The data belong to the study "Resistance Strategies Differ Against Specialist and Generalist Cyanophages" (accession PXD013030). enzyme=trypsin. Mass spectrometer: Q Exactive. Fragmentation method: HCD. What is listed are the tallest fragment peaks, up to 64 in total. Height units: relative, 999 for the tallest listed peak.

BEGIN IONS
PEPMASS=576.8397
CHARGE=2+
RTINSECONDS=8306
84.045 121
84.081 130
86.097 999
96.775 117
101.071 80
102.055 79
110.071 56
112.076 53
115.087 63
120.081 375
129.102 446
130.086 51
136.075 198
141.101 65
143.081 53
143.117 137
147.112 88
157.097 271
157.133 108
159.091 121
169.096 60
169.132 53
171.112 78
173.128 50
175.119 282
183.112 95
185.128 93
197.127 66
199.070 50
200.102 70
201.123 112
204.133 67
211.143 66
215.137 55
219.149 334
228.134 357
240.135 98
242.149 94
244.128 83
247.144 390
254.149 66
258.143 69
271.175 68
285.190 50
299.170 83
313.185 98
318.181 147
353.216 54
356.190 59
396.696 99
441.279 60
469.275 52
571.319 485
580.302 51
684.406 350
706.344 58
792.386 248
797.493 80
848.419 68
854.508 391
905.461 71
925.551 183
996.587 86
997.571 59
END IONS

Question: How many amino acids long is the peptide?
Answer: Peptide length = 12 residues.

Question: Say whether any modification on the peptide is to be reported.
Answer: Modifications to report: none.

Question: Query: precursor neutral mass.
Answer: Neutral mass = 2 × (m/z − 1.00728) = 1151.665 Da.

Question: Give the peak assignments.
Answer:
84.045  imm. E-H2O
86.097  imm. L/I
102.055  imm. E
115.087  internal AA-CO
129.102  a2
143.081  internal AA
143.117  internal VA-CO
157.097  b2
171.112  internal VA
175.119  y1
200.102  internal AAG
211.143  internal LP
228.134  b3
242.149  internal VAA
271.175  a4
299.170  b4
313.185  internal AAGI
356.190  b5
441.279  a6
469.275  b6
571.319  y5
684.406  y6
797.493  y7
854.508  y8
925.551  y9
996.587  y10

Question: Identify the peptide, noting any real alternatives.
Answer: GVAAGILPEAVR
Estimated probability: 0.99

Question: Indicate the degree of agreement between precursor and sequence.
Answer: The m/z should be 576.8404 in theory, so the error is -1.2 ppm.

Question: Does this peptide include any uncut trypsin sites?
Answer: There are none.